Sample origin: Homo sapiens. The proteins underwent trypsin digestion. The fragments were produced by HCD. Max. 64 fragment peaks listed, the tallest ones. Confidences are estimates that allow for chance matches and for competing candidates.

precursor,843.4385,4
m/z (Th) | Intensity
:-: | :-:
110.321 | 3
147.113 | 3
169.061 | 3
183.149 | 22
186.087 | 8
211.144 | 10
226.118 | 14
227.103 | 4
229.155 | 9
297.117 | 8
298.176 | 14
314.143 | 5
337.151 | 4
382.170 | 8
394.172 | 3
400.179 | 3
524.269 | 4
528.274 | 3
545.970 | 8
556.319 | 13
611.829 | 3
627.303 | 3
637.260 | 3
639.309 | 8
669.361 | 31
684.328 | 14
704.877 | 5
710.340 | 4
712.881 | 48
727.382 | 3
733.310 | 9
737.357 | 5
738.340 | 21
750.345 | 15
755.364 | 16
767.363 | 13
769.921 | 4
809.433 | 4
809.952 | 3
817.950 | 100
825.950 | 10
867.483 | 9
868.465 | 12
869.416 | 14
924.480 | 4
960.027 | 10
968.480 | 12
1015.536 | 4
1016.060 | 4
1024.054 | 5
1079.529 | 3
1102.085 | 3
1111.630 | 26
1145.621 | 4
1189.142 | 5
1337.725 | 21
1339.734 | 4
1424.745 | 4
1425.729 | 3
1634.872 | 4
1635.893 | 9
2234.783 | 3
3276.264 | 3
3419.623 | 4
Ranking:
#1 [Acetyl]-NKENLQPQSSGVQGQVPISPEPLQRPEMLK | 0.90
Molecular formula: C145H240N42O48S
Mass error: -3.0 ppm
Intensity explained: 61%
Bonds covered: 12 of 29
Organism: Homo sapiens
Observed mass: 3369.725 Da
Peak annotations:
147.113  y1 +K
1111.630  y9
556.319  y9++
1337.725  y11 +PE
669.361  y11++
1424.745  y12 +S
712.881  y12++
1634.872  y14 +PI
817.950  y14++
867.483  y15++ +V
960.027  y17++ +GQ
1024.054  y18++ +Q
1102.085  y20++ +GV
1145.621  y21++ +S
1189.142  y22++ +S
755.364  b14++
611.829  y10-H2O++
809.433  y14-NH3++
1015.536  y18-NH3++
183.149  PI-CO internal
186.087  QG internal
211.144  PI internal
226.118  QP internal
227.103  PE internal
298.176  PIS internal
524.269  PISPE internal